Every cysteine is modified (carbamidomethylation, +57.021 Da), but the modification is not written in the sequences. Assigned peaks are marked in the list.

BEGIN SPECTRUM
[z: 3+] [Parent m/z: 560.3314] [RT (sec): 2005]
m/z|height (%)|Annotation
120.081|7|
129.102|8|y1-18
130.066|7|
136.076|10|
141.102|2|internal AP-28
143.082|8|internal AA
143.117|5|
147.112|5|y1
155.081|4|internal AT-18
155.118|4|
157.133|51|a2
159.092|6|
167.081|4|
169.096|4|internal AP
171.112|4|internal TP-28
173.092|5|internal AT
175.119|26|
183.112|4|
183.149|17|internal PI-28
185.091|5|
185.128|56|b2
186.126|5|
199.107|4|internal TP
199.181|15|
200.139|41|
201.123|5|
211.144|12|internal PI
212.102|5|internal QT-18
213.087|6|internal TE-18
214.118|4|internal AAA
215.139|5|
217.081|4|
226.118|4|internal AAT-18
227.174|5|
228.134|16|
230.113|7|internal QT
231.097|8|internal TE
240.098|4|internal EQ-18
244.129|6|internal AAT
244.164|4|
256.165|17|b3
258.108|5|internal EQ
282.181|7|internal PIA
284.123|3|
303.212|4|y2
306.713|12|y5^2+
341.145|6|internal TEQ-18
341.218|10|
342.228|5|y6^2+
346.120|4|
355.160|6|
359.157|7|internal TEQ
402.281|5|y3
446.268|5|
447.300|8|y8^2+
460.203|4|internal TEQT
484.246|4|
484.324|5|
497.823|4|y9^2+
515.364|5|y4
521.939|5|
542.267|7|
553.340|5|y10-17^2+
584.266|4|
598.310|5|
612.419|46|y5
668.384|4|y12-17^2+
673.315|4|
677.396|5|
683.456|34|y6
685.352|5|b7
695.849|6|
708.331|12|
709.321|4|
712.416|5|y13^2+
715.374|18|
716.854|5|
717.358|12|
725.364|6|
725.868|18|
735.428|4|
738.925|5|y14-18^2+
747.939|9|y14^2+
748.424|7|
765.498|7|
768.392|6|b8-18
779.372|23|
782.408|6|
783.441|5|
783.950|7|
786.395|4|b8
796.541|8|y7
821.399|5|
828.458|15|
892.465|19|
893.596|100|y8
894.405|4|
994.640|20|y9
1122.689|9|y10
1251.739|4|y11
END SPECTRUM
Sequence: IAAATEQTPIAPIVRK [99%]
Modified residues: none
Elemental formula: C75H131N21O22
Precursor mass error: -3.2 ppm
Matched intensity: 58%
Protein: Golgi phosphoprotein 3 (GPP34) (FRAAL4814, Q0RGD3)
Position in protein: 181-196
Organism: Frankia alni
Apparently also in the isolation window: NLLAM[Oxidation]DATVR/2 at m/z 560.30, with y1 175.12, b2 228.13, b3 341.22, y4 446.27, y6 708.33, y7 779.37

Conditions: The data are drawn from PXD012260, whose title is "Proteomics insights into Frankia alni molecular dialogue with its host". organism=Frankia alni ACN14a. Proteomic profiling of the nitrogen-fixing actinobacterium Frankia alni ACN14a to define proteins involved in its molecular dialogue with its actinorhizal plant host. Digestion enzyme: trypsin. Tandem mass spectra were obtained on Q Exactive.